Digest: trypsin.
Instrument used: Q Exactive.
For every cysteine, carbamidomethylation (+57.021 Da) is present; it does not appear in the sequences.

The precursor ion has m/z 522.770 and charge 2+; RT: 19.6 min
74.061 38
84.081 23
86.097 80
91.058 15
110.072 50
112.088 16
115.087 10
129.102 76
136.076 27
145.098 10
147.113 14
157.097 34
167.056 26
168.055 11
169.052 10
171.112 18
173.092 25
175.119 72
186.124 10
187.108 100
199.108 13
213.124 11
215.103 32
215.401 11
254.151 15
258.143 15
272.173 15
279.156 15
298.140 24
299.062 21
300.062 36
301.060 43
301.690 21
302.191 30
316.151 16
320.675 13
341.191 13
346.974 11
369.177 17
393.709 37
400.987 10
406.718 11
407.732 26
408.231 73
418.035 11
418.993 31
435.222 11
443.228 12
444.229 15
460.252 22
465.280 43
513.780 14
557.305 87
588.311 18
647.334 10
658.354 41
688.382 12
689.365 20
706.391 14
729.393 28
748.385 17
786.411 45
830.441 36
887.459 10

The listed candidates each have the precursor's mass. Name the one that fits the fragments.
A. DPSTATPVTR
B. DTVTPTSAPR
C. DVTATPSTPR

Answer: C
Matched b and y ions by option: 1 for A, 4 for B and 10 for C.

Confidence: 0.99
Marked peaks:
- 175.119: y(1)
- 272.173: y(2)
- 460.252: y(4)
- 557.305: y(5)
- 279.156: y(5) 2+
- 658.354: y(6)
- 729.393: y(7)
- 830.441: y(8)
- 215.103: b(2)
- 316.151: b(3)
- 443.228: y(4)-NH3
- 320.675: y(6)-H2O 2+
- 406.718: y(8)-H2O 2+
- 298.140: b(3)-H2O
- 369.177: b(4)-H2O
- 187.108: a(2)
- 74.061: imm(T)
- 112.088: imm(R-NH3)